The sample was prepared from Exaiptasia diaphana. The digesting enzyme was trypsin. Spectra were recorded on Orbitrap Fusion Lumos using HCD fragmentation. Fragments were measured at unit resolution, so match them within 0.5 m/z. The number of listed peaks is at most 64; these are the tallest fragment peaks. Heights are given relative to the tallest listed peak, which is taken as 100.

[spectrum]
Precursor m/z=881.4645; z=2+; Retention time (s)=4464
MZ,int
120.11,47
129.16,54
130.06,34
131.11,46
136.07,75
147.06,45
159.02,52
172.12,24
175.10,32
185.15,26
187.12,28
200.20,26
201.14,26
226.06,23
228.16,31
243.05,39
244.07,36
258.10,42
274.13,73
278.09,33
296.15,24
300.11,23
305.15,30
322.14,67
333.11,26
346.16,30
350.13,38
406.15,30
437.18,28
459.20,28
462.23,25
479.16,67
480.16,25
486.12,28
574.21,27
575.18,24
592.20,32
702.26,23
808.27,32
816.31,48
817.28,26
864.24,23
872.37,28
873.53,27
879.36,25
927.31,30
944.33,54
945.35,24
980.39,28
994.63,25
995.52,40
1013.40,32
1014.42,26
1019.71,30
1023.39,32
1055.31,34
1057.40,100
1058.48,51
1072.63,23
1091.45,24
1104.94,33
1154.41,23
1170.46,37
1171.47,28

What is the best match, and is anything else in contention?
WYELILQNQDQLAK
Posterior probability: 0.99

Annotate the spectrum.
Imm-Y (136.07) | y1 (147.06) | y2-H2O (200.20) | y2-NH3 (201.14) | a2 (322.14) | b2 (350.13) | y4 (459.20) | b3 (479.16) | b3 M+1 (480.16) | y5 or b4-H2O (574.21) | b4 (592.20) | y6 (702.26) | y7 (816.31) | y7 M+1 (817.28) | parent-H2O²⁺ (872.37) | y8-NH3 (927.31) | y8 (944.33) | y8 M+1 (945.35) | y9 (1057.40) | y9 M+1 (1058.48) | y10 (1170.46)

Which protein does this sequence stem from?
Succinate-semialdehyde dehydrogenase (A0A913YNU7), residues 87 to 100.